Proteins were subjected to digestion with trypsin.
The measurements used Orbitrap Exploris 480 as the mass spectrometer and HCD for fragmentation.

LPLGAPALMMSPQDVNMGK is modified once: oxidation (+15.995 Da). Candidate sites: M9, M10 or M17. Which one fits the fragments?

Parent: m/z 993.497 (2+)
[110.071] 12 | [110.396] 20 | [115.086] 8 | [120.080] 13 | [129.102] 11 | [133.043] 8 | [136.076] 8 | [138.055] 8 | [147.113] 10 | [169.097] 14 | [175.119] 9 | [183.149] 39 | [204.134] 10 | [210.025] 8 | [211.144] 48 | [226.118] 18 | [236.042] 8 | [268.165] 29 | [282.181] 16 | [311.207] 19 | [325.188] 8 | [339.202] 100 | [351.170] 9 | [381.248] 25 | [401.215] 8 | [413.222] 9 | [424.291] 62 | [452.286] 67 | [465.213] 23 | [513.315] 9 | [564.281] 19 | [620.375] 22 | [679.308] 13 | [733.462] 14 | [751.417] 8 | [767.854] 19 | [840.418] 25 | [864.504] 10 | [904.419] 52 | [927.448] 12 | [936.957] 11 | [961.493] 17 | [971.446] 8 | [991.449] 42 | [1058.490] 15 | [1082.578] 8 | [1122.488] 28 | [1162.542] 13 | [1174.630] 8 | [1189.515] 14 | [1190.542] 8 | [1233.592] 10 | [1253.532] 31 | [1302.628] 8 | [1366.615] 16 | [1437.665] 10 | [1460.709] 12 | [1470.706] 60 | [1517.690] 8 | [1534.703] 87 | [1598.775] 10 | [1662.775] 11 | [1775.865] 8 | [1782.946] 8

The site is M17, and the peptide is written LPLGAPALMMSPQDVNM(+15.99)GK. M17 accounts for y4 at 465.213, y8 at 904.419 and y9 at 991.449, which M10 cannot do. The modification must be on M17, not on M9, to fit y8 at 904.419, y9 at 991.449 and y10 at 1122.488.

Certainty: confident
Peaks accounted for:
339.20: int. PLGA
1534.70: y14
452.29: b5
424.29: a5
1470.71: y14-CH4SO
904.42: y8
211.14: b2
991.45: y9
183.15: a2
1253.53: y11
268.17: int. PLG
1122.49: y10
840.42: y8-CH4SO
381.25: b4
465.21: y4
620.38: b7
767.85: y14^2
564.28: y5
226.12: int. PQ
961.49: prec-CH4SO^2
282.18: int. PAL
1366.62: y12
1058.49: y10-CH4SO
169.10: int. AP
733.46: b8
679.31: y6
927.45: y9-CH4SO
129.10: y1-H2O
1662.78: y16
936.96: y18^2
1437.67: y13
1598.78: y16-CH4SO
204.13: y2
147.11: y1
864.50: b9
351.17: y3
413.22: int. PALM
401.22: y4-CH4SO
1517.69: y14-NH3
1082.58: b11
1775.87: y17